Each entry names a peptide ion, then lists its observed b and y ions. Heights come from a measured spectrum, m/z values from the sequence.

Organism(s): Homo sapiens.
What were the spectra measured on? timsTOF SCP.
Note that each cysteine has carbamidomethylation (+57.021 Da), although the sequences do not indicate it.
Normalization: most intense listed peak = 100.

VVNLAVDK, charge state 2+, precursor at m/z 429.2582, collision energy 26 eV
262.1397;49% y2+
361.2082;76% y3+
432.2453;44% y4+
497.3082;33% b5+
545.3293;38% y5+
659.3723;100% y6+
758.4407;37% y7+

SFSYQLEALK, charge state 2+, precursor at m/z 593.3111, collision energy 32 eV
235.1077;63% b2+
322.1397;98% b3+
331.2340;59% y3+
460.2766;46% y4+
573.3607;100% y5+
701.4192;64% y6+
864.4825;36% y7+
951.5146;79% y8+

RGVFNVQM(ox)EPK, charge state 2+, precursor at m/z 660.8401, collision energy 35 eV
244.1656;54% y2+
313.1983;66% b3+
373.2082;30% y3+
460.2667;62% b4+
520.2436;28% y4+
574.3096;100% b5+
648.3021;48% y5+
673.3780;43% b6+
801.4366;37% b7+
861.4135;26% y7+
948.4720;28% b8+
1008.4819;83% y8+
1077.5146;73% b9+

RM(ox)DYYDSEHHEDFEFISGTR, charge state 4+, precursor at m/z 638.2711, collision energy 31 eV
333.1881;74% y3+
419.1707;61% b3+
420.2201;73% y4+
533.3042;75% y5+
536.2589;88% y9++
582.2341;52% b4+
680.3726;42% y6+
740.2833;8% b11++
745.2974;45% b5+
797.7968;100% b12++
809.4152;67% y7+
871.3310;60% b13++
1350.5167;8% b10+

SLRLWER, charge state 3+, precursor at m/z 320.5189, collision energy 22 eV
304.1616;45% y2+
357.2245;42% b3+
380.2166;65% y5++
436.7587;100% y6++
470.3085;29% b4+
490.2408;6% y3+
603.3250;53% y4+
656.3879;32% b5+

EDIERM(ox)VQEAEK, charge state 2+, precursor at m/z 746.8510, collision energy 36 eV
276.1554;60% y2+
347.1925;100% y3+
476.2351;67% y4+
604.2937;45% y5+
643.3046;50% b5+
703.3621;68% y6+
790.3400;40% b6+
889.4084;94% b7+
1017.4670;64% b8+
1217.5466;56% b10+

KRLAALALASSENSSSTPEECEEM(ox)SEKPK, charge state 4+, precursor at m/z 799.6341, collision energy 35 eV
454.8056;100% b9++
498.3217;83% b10++
606.3589;55% b12++
724.4828;37% b7+
735.3705;45% y6+
754.8158;83% y12++
837.5669;53% b8+

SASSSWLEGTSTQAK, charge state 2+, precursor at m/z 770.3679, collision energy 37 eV
420.1725;100% b5+
447.2562;93% y4+
534.2882;98% y5+
606.2518;80% b6+
635.3359;46% y6+
692.3574;62% y7+
719.3359;45% b7+
821.4000;75% y8+
848.3785;69% b8+
905.4000;86% b9+
934.4840;82% y9+

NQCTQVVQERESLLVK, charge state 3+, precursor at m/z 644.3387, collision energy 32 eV
243.1088;100% b2+
650.3852;77% y11++
731.3141;59% b6+
764.9383;58% y13++
844.9536;66% y14++